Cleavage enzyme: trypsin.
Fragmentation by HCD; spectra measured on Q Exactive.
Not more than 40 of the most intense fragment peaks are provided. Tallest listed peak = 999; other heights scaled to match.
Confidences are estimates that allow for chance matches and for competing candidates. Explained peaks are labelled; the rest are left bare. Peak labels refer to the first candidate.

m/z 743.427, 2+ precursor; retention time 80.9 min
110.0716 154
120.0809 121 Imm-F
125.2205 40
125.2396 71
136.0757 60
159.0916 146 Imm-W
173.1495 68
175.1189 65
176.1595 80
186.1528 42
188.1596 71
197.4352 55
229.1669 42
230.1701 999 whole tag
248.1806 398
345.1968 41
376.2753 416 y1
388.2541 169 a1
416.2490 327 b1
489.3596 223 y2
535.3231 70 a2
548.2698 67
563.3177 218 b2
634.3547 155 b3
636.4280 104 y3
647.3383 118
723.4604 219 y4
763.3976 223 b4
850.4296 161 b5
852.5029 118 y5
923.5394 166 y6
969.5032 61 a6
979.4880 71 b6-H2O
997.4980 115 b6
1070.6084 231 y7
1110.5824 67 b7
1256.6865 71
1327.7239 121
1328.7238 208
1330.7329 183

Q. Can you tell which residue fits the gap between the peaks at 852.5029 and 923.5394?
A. Subtraction gives 71.0365, which matches the residue mass of alanine (A) (71.0371).

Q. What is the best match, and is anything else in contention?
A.
  (tmt)-WFAESFLK(tmt) (99%)